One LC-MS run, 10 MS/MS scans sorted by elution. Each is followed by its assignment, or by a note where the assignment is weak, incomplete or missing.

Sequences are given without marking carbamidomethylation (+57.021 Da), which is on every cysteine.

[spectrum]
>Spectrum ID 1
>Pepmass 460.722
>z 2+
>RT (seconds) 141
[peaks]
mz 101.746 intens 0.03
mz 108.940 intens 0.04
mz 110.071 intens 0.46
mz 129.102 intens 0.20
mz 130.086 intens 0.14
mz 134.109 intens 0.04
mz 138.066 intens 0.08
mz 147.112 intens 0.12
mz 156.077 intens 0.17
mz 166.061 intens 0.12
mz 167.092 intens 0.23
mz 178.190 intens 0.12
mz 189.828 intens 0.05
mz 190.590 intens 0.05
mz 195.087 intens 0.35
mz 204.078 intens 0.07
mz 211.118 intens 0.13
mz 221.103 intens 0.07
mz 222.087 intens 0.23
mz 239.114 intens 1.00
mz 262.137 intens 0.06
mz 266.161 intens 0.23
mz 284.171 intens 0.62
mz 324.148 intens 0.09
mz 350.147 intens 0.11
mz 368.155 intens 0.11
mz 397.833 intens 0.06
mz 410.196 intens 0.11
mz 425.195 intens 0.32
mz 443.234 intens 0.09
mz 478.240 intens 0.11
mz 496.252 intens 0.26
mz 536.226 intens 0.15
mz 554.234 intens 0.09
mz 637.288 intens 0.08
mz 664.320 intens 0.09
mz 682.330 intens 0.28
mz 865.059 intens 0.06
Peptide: THWPDHK, 99%
Bond coverage: 5 of 6
Explained peaks: 110.071 (immonium H) | 129.102 (y1-H2O) | 130.086 (y1-NH3) | 147.112 (y1) | 211.118 (a2) | 221.103 (b2-H2O) | 239.114 (b2) | 266.161 (y2-H2O) | 284.171 (y2) | 350.147 (int PDH) | 410.196 (y6++) | 425.195 (b3) | 478.240 (y4-H2O) | 496.252 (y4) | 536.226 (int HWPD) | 664.320 (y5-H2O) | 682.330 (y5)

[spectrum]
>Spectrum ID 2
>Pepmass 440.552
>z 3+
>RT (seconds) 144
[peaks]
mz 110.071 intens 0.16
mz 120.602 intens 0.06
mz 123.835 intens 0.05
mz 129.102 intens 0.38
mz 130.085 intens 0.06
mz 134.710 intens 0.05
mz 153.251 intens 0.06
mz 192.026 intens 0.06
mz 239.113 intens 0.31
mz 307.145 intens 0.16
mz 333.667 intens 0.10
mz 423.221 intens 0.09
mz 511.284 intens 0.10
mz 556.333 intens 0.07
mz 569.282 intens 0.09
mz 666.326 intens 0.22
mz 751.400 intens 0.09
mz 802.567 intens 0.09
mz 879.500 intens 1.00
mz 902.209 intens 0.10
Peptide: THTGEKPYVCK, 90%
Bond coverage: 3 of 10
Explained peaks: 110.071 (immonium H) | 129.102 (y1-H2O) | 130.085 (y1-NH3) | 239.113 (b2) | 307.145 (y2) | 333.667 (y5++) | 666.326 (y5)

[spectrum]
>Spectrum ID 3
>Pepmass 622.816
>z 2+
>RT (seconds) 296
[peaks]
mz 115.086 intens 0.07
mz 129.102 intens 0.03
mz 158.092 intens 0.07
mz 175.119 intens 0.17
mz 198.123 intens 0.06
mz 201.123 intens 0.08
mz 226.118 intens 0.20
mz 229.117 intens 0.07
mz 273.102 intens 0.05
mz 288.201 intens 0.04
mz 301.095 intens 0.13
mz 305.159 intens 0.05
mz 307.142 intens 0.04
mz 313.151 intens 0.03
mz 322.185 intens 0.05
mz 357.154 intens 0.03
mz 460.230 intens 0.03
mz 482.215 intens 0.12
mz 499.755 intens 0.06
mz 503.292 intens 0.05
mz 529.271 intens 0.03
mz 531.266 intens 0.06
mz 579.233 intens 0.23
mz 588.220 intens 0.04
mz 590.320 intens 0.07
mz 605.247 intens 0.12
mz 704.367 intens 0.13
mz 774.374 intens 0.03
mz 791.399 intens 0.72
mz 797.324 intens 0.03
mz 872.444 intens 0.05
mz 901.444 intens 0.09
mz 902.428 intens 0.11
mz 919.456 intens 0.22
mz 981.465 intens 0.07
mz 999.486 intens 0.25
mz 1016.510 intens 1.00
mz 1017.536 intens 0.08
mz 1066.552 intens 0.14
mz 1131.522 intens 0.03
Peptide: IDPQSNSSQLR, 99%
Bond coverage: 8 of 10
Explained peaks: 158.092 (y1-NH3) | 175.119 (y1) | 198.123 (int PQ-CO) | 201.123 (a2) | 226.118 (int PQ) | 229.117 (b2) | 288.201 (y2) | 313.151 (int PQS) | 460.230 (y8++) | 499.755 (y9-H2O++) | 503.292 (y4) | 590.320 (y5) | 704.367 (y6) | 774.374 (y7-NH3) | 791.399 (y7) | 901.444 (y8-H2O) | 902.428 (y8-NH3) | 919.456 (y8) | 999.486 (y9-NH3) | 1016.510 (y9)

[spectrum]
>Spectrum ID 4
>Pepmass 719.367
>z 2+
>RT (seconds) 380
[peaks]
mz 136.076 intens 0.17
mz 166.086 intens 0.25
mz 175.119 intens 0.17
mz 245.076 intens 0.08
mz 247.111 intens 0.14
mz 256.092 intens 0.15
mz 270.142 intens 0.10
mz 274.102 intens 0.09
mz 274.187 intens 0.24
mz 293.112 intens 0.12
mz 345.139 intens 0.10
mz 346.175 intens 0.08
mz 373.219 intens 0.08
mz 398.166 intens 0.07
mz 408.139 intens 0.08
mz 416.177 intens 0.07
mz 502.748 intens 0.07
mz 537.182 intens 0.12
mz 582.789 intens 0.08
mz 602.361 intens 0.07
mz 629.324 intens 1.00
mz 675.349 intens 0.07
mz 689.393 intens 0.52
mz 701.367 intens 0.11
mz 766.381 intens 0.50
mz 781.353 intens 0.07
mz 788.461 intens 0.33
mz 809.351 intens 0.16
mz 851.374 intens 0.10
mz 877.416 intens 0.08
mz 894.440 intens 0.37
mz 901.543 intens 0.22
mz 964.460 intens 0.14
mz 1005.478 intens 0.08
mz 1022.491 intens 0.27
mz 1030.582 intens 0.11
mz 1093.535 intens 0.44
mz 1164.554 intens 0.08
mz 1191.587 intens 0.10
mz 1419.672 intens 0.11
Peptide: EDYELVSTKPTR, 99%
Bond coverage: 8 of 11
Explained peaks: 136.076 (immonium Y) | 175.119 (y1) | 245.076 (b2) | 373.219 (y3) | 408.139 (b3) | 537.182 (b4) | 602.361 (y5) | 689.393 (y6) | 788.461 (y7) | 901.543 (y8) | 1030.582 (y9)

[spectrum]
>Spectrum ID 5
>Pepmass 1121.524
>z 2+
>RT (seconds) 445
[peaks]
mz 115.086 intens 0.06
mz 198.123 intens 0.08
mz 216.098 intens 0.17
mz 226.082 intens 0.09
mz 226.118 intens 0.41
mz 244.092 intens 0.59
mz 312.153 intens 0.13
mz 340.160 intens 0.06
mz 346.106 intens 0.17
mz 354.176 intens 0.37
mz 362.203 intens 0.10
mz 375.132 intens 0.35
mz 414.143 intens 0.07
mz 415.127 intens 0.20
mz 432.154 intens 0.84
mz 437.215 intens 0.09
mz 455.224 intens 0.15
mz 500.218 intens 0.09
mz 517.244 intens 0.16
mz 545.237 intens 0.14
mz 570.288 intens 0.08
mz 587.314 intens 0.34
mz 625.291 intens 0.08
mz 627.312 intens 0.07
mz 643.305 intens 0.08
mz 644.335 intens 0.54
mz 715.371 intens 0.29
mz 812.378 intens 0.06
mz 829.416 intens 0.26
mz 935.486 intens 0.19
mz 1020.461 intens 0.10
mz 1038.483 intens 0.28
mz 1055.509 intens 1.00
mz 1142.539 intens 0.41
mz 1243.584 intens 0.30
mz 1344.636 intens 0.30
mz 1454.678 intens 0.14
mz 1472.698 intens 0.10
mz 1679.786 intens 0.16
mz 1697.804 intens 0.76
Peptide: NEMGIPQQTTSPENAGPQNTK, 99%
Bond coverage: 14 of 20
Explained peaks: 198.123 (int PQ-CO) | 216.098 (a2) | 226.082 (b2-H2O) | 226.118 (int PQ) | 244.092 (b2) | 340.160 (int PQN) | 354.176 (int PQQ) | 362.203 (y3) | 375.132 (b3) | 414.143 (b4-H2O) | 415.127 (b4-NH3) | 432.154 (b4) | 455.224 (int PQQT) | 517.244 (a5) | 545.237 (b5) | 570.288 (y5-NH3) | 587.314 (y5) | 627.312 (y6-NH3) | 643.305 (int PQQTTS) | 644.335 (y6) | 715.371 (y7) | 829.416 (y8) | 1038.483 (y10-NH3) | 1055.509 (y10) | 1142.539 (y11) | 1243.584 (y12) | 1344.636 (y13) | 1454.678 (y14-H2O) | 1472.698 (y14) | 1679.786 (y16-H2O) | 1697.804 (y16)

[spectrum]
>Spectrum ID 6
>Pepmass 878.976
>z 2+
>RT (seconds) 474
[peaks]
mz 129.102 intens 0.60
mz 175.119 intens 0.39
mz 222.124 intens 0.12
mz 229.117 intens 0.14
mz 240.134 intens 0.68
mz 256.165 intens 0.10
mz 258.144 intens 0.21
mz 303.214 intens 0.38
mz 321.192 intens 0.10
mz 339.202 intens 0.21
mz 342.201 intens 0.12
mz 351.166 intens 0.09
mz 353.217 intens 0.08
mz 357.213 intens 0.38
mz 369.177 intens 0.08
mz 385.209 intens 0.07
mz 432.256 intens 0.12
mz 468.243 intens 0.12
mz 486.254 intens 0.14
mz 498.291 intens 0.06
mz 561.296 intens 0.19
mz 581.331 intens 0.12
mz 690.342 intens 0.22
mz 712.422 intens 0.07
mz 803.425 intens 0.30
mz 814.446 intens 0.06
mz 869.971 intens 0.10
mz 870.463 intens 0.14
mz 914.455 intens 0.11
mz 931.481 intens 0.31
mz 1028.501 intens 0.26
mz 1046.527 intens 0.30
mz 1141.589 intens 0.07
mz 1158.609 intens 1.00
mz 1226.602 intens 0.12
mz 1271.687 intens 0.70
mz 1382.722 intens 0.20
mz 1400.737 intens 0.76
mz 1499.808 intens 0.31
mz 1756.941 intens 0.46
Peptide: EKVELLNQLEEEKR, 99%
Bond coverage: 13 of 13
Explained peaks: 175.119 (y1) | 229.117 (int VE) | 240.134 (b2-H2O) | 258.144 (b2) | 303.214 (y2) | 339.202 (b3-H2O) | 342.201 (int VEL) | 357.213 (b3) | 432.256 (y3) | 468.243 (b4-H2O) | 486.254 (b4) | 561.296 (y4) | 581.331 (b5-H2O) | 690.342 (y5) | 712.422 (b6) | 803.425 (y6) | 814.446 (y13++) | 869.971 (precursor-H2O++) | 870.463 (precursor-NH3++) | 914.455 (y7-NH3) | 931.481 (y7) | 1028.501 (y8-NH3) | 1141.589 (y9-NH3) | 1158.609 (y9) | 1271.687 (y10) | 1382.722 (y11-H2O) | 1400.737 (y11) | 1499.808 (y12) | 1756.941 (precursor)

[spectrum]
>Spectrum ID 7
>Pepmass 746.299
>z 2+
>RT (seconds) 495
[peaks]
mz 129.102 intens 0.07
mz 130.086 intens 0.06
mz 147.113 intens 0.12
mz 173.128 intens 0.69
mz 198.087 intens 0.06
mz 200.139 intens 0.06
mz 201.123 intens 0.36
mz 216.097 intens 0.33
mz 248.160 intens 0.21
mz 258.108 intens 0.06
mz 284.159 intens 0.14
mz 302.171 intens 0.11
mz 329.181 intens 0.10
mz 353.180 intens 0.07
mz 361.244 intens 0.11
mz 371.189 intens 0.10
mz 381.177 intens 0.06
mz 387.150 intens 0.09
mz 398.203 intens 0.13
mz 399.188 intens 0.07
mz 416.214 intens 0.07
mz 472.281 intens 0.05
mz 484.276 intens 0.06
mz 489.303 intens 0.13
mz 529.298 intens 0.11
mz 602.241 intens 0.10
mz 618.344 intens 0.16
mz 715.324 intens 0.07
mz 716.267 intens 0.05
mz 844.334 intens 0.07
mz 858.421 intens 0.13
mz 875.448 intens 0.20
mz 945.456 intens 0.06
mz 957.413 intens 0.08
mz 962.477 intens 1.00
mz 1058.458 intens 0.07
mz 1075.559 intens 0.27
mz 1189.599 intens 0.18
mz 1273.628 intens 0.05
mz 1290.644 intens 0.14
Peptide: DGTCTLQDCMYK, 90%
Bond coverage: 5 of 11
Explained peaks: 129.102 (y1-H2O) | 130.086 (y1-NH3) | 147.113 (y1) | 716.267 (y5) | 844.334 (y6) | 957.413 (y7) | 1058.458 (y8)

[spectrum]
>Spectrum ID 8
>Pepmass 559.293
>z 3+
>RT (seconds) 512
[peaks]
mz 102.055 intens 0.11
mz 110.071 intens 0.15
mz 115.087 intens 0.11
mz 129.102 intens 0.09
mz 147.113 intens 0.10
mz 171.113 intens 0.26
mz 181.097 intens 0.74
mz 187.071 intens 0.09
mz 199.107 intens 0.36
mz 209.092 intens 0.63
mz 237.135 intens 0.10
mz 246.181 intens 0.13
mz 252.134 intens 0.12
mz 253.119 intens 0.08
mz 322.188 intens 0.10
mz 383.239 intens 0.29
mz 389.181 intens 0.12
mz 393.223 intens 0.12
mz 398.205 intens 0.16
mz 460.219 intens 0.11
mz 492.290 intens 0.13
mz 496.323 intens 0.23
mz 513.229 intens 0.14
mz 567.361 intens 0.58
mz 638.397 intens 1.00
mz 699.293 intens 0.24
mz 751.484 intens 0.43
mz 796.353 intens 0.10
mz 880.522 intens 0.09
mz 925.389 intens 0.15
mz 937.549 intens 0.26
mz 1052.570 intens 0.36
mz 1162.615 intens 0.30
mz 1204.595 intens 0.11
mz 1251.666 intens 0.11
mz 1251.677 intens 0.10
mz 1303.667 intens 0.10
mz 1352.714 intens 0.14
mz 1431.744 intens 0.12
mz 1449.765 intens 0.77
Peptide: EPPTAQDGELAALHVK, 99%
Bond coverage: 13 of 15
Explained peaks: 102.055 (a1) | 110.071 (immonium H) | 129.102 (y1-H2O) | 147.113 (y1) | 187.071 (int GE) | 199.107 (a2) | 209.092 (b2-H2O) | 237.135 (int HV) | 246.181 (y2) | 322.188 (int ALH) | 383.239 (y3) | 393.223 (int AALH) | 398.205 (int PTAQ) | 496.323 (y4) | 513.229 (int PTAQD) | 567.361 (y5) | 638.397 (y6) | 751.484 (y7) | 796.353 (b8) | 880.522 (y8) | 925.389 (b9) | 937.549 (y9) | 1052.570 (y10) | 1162.615 (y11-H2O) | 1251.666 (y12) | 1352.714 (y13) | 1431.744 (y14-H2O) | 1449.765 (y14)

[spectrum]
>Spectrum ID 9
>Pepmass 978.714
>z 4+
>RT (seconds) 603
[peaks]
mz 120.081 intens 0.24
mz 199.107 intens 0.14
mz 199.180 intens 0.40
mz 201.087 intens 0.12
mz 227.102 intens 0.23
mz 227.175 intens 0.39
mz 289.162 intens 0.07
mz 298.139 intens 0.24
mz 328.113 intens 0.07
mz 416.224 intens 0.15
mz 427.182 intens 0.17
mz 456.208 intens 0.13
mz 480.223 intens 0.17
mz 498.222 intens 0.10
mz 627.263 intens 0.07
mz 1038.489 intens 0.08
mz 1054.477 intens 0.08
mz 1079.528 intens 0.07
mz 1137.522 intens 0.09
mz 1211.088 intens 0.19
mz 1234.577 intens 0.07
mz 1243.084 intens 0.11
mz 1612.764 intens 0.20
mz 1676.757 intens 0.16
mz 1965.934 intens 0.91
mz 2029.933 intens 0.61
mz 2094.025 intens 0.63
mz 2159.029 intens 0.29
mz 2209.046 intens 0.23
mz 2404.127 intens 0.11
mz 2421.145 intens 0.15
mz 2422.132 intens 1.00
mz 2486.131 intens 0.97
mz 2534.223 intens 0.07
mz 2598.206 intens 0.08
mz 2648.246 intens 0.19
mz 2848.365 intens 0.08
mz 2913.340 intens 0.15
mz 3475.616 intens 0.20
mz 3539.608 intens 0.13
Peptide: LLFPEAEAEAENLPDDKPQQPTRPQEQSTGDTM[+15.9949]GR, 60%; or anything else, 40%
Explained peaks: 120.081 (immonium F) | 199.180 (a2) | 227.175 (b2) | 298.139 (int PEA) | 328.113 (int PDD) | 416.224 (y4-CH4SO) | 427.182 (int PEAE) | 456.208 (int PDDK) | 480.223 (y4) | 498.222 (int PEAEA) | 627.263 (int PEAEAE) | 1079.528 (y19++) | 1234.577 (y22-NH3++) | 1243.084 (y22++) | 1612.764 (y15-CH4SO) | 1676.757 (y15) | 1965.934 (y18-CH4SO) | 2029.933 (y18) | 2094.025 (y19-CH4SO) | 2209.046 (y20-CH4SO) | 2421.145 (y22-CH4SO) | 2534.223 (y23-CH4SO) | 2598.206 (y23) | 2648.246 (y24-CH4SO)

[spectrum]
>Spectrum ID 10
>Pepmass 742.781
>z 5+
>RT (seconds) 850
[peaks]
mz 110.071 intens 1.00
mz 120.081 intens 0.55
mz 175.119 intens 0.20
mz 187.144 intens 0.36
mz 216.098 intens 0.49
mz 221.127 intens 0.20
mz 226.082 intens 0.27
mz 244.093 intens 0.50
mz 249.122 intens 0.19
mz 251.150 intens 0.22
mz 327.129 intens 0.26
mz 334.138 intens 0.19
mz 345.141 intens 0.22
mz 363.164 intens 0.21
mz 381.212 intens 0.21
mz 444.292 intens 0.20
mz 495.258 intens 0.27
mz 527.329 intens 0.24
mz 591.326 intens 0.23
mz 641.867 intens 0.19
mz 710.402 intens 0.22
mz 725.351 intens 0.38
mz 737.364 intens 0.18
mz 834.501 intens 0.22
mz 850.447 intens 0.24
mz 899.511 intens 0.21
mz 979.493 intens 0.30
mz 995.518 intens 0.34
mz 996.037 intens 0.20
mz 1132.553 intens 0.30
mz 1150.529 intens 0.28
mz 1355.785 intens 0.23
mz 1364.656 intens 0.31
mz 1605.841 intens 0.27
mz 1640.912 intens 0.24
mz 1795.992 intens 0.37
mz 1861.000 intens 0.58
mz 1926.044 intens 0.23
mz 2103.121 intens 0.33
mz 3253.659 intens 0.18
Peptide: NETLDATHLAEFHQIEGVVADHGLTLGHLM[+15.9949]GVLR, 90%
Bond coverage: 11 of 33
Explained peaks: 110.071 (immonium H) | 120.081 (immonium F) | 175.119 (y1) | 216.098 (a2) | 226.082 (b2-H2O) | 244.093 (b2) | 251.150 (int HL) | 327.129 (b3-H2O) | 345.141 (b3) | 444.292 (y4) | 527.329 (y5-CH4SO) | 591.326 (y5) | 641.867 (y12++) | 710.402 (y13++) | 995.518 (y19++) | 1355.785 (y13-CH4SO) | 1605.841 (y15) | 1640.912 (y16-CH4SO) | 1861.000 (y18) | 1926.044 (y19-CH4SO) | 2103.121 (y20)

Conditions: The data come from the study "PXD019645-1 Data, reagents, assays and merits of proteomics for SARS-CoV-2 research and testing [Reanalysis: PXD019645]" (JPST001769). The digesting enzyme was trypsin. Instrument of acquisition: Orbitrap Fusion Lumos.